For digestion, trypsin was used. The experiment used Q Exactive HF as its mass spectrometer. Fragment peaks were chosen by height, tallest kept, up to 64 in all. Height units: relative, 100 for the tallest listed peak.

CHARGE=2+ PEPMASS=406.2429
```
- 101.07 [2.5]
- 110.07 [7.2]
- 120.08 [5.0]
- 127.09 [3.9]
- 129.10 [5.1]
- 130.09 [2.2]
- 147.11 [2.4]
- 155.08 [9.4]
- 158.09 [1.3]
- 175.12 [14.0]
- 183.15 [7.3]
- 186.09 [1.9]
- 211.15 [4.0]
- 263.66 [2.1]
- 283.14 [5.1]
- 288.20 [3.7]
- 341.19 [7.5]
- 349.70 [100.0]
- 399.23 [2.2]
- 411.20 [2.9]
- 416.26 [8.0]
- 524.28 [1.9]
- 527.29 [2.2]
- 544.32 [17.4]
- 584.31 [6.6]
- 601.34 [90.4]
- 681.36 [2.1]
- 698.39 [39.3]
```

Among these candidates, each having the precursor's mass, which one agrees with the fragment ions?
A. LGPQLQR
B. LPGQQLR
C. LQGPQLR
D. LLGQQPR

LPGQQLR, option B.

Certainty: secure, 99%
Interpreted peaks:
175.12,y1
288.20,y2
416.26,y3
544.32,y4
601.34,y5
698.39,y6
349.70,y6(2+)
211.15,b2
524.28,b5
158.09,y1-NH3
399.23,y3-NH3
527.29,y4-NH3
584.31,y5-NH3
681.36,y6-NH3
341.19,y6-NH3(2+)
183.15,a2
127.09,internal PG-CO
155.08,internal PG
186.09,internal GQ
283.14,internal PGQ
411.20,internal PGQQ
101.07,immonium Q